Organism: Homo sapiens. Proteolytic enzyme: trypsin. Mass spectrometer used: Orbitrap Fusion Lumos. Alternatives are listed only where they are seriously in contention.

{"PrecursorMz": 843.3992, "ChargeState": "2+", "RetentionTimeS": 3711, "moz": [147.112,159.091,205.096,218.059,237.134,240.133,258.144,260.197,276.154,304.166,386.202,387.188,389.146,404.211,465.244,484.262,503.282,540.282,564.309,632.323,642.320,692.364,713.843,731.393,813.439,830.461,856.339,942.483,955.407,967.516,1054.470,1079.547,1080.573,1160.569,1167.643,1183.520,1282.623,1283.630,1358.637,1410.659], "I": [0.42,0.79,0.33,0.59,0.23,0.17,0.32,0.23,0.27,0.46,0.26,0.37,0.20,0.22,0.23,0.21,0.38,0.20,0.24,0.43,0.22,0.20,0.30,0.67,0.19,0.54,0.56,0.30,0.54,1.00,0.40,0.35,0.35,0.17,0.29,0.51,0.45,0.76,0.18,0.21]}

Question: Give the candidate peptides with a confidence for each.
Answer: {"GC[+57.0215]WDSIHVVEVQEK": "99%"}

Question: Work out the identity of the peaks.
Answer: 967.516 = y8, 159.091 = immonium W, 731.393 = y6, 218.059 = b2, 856.339 = b7, 955.407 = b8, 830.461 = y7, 1183.520 = b10, 632.323 = y5, 147.112 = y1, 1054.470 = b9, 503.282 = y4, 387.188 = y3-NH3, 258.144 = y2-H2O, 1167.643 = y10, 276.154 = y2, 386.202 = y3-H2O, 465.244 = int(HVVE), 237.134 = int(HV), 404.211 = y3, 1410.659 = b12, 484.262 = y8 2+, 389.146 = int(WDS), 813.439 = y7-NH3